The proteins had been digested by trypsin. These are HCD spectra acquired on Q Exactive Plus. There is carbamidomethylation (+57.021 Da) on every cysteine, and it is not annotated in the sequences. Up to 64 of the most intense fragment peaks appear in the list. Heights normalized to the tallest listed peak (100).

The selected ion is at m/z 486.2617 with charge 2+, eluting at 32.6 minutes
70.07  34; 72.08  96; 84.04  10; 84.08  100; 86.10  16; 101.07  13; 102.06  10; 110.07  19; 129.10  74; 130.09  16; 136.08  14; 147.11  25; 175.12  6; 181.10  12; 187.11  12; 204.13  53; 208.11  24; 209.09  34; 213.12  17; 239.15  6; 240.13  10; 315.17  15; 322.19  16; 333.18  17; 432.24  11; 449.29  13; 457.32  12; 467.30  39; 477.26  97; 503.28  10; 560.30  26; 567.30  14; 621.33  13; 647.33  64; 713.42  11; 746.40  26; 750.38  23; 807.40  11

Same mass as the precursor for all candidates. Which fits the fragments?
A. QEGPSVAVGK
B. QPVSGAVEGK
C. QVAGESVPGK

Candidate B. Counting the matched b and y ions gives 2 for A, 8 for B and 2 for C.

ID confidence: 99%
Ion assignments:
- imm. P, 70.07
- imm. V, 72.08
- imm. E-H2O, 84.04
- imm. K-NH3, 84.08
- a(1), 101.07
- imm. E, 102.06
- y(1)-H2O, 129.10
- y(1)-NH3, 130.09
- y(1), 147.11
- y(2)-NH3, 187.11
- y(2), 204.13
- b(2)-H2O, 208.11
- b(2)-NH3, 209.09
- y(3)-H2O, 315.17
- y(3), 333.18
- y(4), 432.24
- precursor-H2O^2, 477.26
- y(5), 503.28
- y(6), 560.30
- b(7)-H2O, 621.33
- y(7), 647.33
- y(8), 746.40
- b(8)-H2O, 750.38
- b(9)-H2O, 807.40